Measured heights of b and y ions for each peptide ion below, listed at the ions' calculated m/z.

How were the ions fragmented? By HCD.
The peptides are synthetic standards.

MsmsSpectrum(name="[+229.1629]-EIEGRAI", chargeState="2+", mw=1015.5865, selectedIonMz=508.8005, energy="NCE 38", peakList={132.1019: (380, "y1"), 203.1390: (360, "y2"), 359.2128: (689, "b1"), 407.7346: (869, "b5++"), 416.2616: (869, "y4"), 443.2532: (140, "b6++"), 472.2969: (659, "b2"), 545.3042: (260, "y5"), 601.3395: (999, "b3"), 658.3882: (659, "y6")})

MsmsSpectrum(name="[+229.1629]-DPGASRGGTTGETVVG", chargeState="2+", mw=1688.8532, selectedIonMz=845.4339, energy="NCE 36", peakList={175.1077: (70, "y2"), 345.1971: (999, "b1"), 499.2714: (20, "b3"), 514.7698: (20, "b9++"), 565.2936: (20, "b10++"), 570.3085: (40, "b4"), 593.8043: (10, "b11++"), 657.3405: (20, "b5"), 658.3256: (260, "b12++"), 673.3389: (20, "y15++"), 708.8495: (539, "b13++"), 758.3837: (400, "b14++"), 807.9179: (180, "b15++"), 813.4417: (20, "b6"), 1120.5593: (20, "y12"), 1248.6179: (10, "y14"), 1315.6439: (20, "b12"), 1345.6707: (599, "y15"), 1416.6917: (20, "b13"), 1515.7600: (20, "b14")})

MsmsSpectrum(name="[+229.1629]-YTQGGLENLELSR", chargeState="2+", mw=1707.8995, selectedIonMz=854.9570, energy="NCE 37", peakList={175.1190: (776, "y1"), 262.1510: (158, "y2"), 375.2350: (592, "y3"), 393.2336: (999, "b1"), 494.2812: (394, "b2"), 504.2776: (131, "y4"), 617.3617: (145, "y5"), 622.3398: (381, "b3"), 679.3613: (171, "b4"), 731.4046: (486, "y6"), 736.3827: (657, "b5"), 849.4668: (526, "b6"), 860.4472: (171, "y7"), 973.5313: (66, "y8"), 978.5094: (579, "b7"), 1030.5527: (197, "y9"), 1087.5742: (552, "y10"), 1092.5522: (644, "b8"), 1205.6364: (197, "b9"), 1215.6328: (355, "y11"), 1316.6804: (828, "y12"), 1334.6790: (355, "b10"), 1447.7631: (53, "b11"), 1534.7950: (237, "b12")})

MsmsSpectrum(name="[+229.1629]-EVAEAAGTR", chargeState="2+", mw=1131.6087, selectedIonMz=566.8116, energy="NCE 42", peakList={175.1190: (999, "y1"), 359.2128: (879, "b1"), 404.2252: (120, "y4"), 458.2812: (360, "b2"), 475.2623: (629, "y5"), 529.3184: (400, "b3"), 604.3049: (160, "y6"), 658.3609: (859, "b4"), 675.3420: (330, "y7"), 729.3980: (779, "b5"), 774.4105: (519, "y8"), 800.4351: (310, "b6"), 857.4566: (300, "b7")})

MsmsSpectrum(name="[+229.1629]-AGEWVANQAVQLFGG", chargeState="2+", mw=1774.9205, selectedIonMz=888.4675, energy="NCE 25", peakList={280.1292: (250, "y3"), 393.2133: (208, "y4"), 487.2714: (83, "b3"), 521.2719: (291, "y5"), 620.3402: (125, "y6"), 673.3507: (167, "b4"), 772.4191: (625, "b5"), 843.4562: (375, "b6"), 957.4991: (291, "b7"), 1085.5577: (375, "b8"), 1156.5948: (583, "b9"), 1255.6632: (999, "b10"), 1383.7218: (416, "b11"), 1496.8059: (125, "b12")})

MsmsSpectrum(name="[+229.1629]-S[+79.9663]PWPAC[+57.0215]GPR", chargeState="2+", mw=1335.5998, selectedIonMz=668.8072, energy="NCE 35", peakList={175.1190: (90, "y1"), 272.1717: (60, "y2"), 329.1932: (80, "y3"), 397.1686: (839, "b1"), 470.7265: (10, "y8++"), 489.2238: (60, "y4"), 560.2609: (30, "y5"), 657.3137: (599, "y6"), 680.3007: (120, "b3"), 843.3930: (90, "y7"), 848.3905: (30, "b5"), 940.4458: (999, "y8"), 1008.4211: (10, "b6")})

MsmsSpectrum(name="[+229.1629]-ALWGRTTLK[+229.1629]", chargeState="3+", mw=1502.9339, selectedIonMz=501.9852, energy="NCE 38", peakList={245.1835: (40, "y2++"), 295.7074: (20, "y3++"), 301.2073: (410, "b1"), 376.2757: (999, "y1"), 407.2503: (420, "b5++"), 414.2914: (679, "b2"), 424.2818: (30, "y5++"), 452.7925: (100, "y6++"), 457.7741: (40, "b6++"), 489.3598: (779, "y2"), 508.2979: (80, "b7++"), 545.8322: (180, "y7++"), 564.8400: (100, "b8++"), 590.4075: (480, "y3"), 600.3707: (340, "b3"), 602.3742: (310, "y8++"), 657.3922: (250, "b4"), 691.4551: (509, "y4")})

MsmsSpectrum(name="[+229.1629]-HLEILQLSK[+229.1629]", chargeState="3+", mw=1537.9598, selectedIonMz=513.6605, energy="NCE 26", peakList={232.1575: (40, "y2++"), 288.6996: (40, "y3++"), 305.1815: (220, "b3++"), 352.7289: (50, "y4++"), 361.7236: (699, "b4++"), 367.2291: (30, "b1"), 376.2757: (230, "y1"), 409.2709: (30, "y5++"), 418.2656: (300, "b5++"), 463.3078: (999, "y2"), 480.3132: (40, "b2"), 482.2949: (629, "b6++"), 538.8369: (120, "b7++"), 576.3918: (699, "y3"), 582.3529: (20, "b8++"), 609.3558: (390, "b3"), 704.4504: (340, "y4"), 722.4398: (519, "b4"), 817.5345: (50, "y5"), 835.5239: (320, "b5"), 963.5825: (120, "b6")})

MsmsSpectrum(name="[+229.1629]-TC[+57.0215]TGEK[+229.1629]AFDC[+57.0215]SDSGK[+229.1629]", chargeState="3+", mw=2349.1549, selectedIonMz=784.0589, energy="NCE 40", peakList={331.2179: (310, "b1"), 376.2757: (450, "y1"), 433.2972: (330, "y2"), 491.2485: (220, "b2"), 520.3292: (999, "y3"), 568.3127: (240, "b6++"), 592.2962: (150, "b3"), 603.8313: (160, "b7++"), 635.3562: (210, "y4"), 649.3177: (180, "b4"), 677.3655: (90, "b8++"), 722.3882: (180, "y5"), 734.8790: (529, "b9++"), 778.3603: (340, "b5"), 786.9083: (80, "y10++"), 814.8943: (50, "b10++"), 879.9402: (90, "y12++"), 882.4188: (509, "y6"), 915.9238: (260, "b12++"), 997.4458: (240, "y7"), 1010.4794: (90, "y14++"), 1144.5142: (190, "y8"), 1215.5513: (140, "y9")})